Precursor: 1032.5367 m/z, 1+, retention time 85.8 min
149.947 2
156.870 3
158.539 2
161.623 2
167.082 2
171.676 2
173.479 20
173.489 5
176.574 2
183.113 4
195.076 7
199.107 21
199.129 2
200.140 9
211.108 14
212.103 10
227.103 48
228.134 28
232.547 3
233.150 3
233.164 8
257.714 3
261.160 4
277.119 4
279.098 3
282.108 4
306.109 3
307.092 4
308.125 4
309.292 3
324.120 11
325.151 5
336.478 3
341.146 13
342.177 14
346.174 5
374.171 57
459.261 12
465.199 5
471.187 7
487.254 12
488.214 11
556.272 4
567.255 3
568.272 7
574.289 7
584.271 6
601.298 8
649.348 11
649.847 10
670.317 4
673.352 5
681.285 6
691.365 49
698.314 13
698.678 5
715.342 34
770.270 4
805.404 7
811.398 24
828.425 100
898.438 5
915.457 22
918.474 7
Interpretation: NLNPEFISV, probability 99%
Formula: C47H73N11O15; Intensity explained: 70%; Bonds covered: 6 of 8; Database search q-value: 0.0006; Precursor neutral mass: 1031.529 Da; Stretches of unproven order: N1-L2, P4-E5
Explained peaks: int PE-CO = 199.107 | a2 = 200.140 | int NP = 212.103 | int PE = 227.103 | b2 = 228.134 | int FI-CO = 233.164 | int FI = 261.160 | int EF = 277.119 | int NPE = 341.146 | b3 = 342.177 | int PEF = 374.171 | int PEFI = 487.254 | int NPEF = 488.214 | b5 = 568.272 | int PEFIS = 574.289 | y6-H2O = 673.352 | y6 = 691.365 | b6-NH3 = 698.314 | b6 = 715.342 | y7 = 805.404 | b7-NH3 = 811.398 | b7 = 828.425 | b8-NH3 = 898.438 | b8 = 915.457

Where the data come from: Sample from Homo sapiens. Prep note: protease digestion skipped. Instrument = Orbitrap Fusion.